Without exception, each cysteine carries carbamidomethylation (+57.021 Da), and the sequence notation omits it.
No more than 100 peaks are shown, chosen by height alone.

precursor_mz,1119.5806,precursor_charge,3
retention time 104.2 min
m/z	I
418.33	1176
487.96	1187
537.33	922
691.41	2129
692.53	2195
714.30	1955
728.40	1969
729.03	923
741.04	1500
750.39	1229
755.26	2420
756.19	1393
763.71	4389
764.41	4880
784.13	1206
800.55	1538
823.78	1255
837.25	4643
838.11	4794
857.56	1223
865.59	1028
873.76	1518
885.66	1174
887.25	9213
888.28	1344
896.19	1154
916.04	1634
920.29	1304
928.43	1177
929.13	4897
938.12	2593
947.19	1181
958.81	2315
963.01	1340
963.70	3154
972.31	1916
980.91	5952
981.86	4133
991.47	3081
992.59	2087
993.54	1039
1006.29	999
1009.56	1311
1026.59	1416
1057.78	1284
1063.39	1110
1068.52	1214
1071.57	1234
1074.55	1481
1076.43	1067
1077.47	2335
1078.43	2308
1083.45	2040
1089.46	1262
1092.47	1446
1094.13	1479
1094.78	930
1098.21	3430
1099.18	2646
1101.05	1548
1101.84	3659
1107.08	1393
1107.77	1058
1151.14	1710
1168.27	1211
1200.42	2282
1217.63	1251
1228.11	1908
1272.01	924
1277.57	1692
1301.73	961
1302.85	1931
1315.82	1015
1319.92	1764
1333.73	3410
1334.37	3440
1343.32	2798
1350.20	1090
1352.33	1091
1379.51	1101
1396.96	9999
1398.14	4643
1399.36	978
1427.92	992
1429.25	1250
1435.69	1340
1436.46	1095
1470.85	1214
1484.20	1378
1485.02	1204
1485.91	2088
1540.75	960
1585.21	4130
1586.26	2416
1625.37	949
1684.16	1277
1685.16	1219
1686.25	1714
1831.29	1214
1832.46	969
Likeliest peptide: NFTGRN[+0.9840]DANPETHAFVTSPEIVTALAIAGTLK
Chance of being right: 0.25
Runners-up: N[+0.9840]FTGRNDANPETHAFVTSPEIVTALAIAGTLK (confidence 0.10); NFTGRNDAN[+0.9840]PETHAFVTSPEIVTALAIAGTLK (confidence 0.05)
Neutral mass: 3355.720 Da
What each peak is (best match): 418.33 [y4] | 691.41 [b6] | 728.40 [b13++] | 857.56 [y9] | 887.25 [b16++] | 916.04 [y18++] | 958.81 [y10] | 980.91 [b28+++ or b18++] | 991.47 [b9] | 992.59 [b9 iso1] | 1057.78 [y11] | 1094.13 [b20++] | 1200.42 [b22++] | 1217.63 [b11] | 1301.73 [b12-NH3] | 1333.73 [y26++] | 1396.96 [y14] | 1398.14 [y14 iso1] | 1484.20 [y15] | 1485.02 [y15 iso1] | 1585.21 [y16] | 1586.26 [y16 iso1] | 1684.16 [y17] | 1685.16 [y17 iso1] | 1831.29 [y18] | 1832.46 [y18 iso1]

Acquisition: Source organism: Mus musculus. Digestion protease: trypsin. Precursors were fragmented using CID; instrument: LTQ Orbitrap Elite. MS2 resolution: low (0.5 m/z tolerance).